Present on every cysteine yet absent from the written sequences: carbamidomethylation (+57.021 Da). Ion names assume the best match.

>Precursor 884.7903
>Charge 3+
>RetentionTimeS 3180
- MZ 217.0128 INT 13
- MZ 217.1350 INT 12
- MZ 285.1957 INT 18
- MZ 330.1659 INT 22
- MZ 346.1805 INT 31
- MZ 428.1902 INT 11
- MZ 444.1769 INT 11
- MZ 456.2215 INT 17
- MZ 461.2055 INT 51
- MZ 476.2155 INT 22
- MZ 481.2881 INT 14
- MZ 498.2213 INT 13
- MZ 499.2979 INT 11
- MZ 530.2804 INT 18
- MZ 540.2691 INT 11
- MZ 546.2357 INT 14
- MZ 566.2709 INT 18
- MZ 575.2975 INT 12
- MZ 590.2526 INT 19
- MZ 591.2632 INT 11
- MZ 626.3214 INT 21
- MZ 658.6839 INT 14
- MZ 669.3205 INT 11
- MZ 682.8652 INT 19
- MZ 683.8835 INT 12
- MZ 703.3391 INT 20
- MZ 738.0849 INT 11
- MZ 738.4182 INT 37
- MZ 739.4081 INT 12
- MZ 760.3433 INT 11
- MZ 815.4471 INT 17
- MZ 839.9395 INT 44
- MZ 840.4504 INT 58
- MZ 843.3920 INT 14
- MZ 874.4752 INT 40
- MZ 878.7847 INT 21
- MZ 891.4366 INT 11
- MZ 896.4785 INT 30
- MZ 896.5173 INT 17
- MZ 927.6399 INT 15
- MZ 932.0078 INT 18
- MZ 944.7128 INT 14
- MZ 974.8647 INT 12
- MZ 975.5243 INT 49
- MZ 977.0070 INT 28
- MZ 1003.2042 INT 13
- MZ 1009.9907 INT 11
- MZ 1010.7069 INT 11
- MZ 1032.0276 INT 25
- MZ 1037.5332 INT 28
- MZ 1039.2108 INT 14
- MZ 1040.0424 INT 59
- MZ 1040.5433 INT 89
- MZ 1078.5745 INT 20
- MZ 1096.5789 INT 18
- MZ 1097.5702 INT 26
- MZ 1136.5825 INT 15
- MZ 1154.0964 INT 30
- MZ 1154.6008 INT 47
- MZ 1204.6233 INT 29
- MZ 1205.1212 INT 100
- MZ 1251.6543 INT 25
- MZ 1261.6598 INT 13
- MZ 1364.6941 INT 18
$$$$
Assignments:
ion	m/z
y7	874.4752
y8 +Y	1037.5332
y10 +DV	1251.6543
y10 2+	626.3214
y11 +I	1364.6941
y11 2+	682.8652
y12 2+ +L	739.4081
y14 2+ +NS	839.9395
y15 2+ +I	896.4785
y16 2+ +A	932.0078
y17 2+ +S	975.5243
y18 2+ +E	1040.0424
y19 2+ +L	1096.5789
y20 2+ +D	1154.0964
y21 2+ +T	1204.6233
b3 +MLT	346.1805
b4 +D	461.2055
b6 +LE	703.3391
b8-H2O	843.3920
a2	217.1350
precursor-H2O 3+	878.7847
internal-LTD	330.1659
y18 2+ M+1	1040.5433
y20 2+ M+1	1154.6008
Peptide matches: {"MLTDLESAINSLIDVYHNYSLLK": 0.99}
Mods: none
Molecular formula: C119H190N28O38S
Calculated monoisotopic mass: 2651.3517 Da
Mass error: -1.0 ppm
Intensity explained: 50%
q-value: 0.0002
Order taken from the database: M1-L2, N10-S11, D14-V15, H17-K23

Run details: The sample material stems from Ovis aries. Proteins were cut into peptides with trypsin. MS/MS acquired on timsTOF Pro.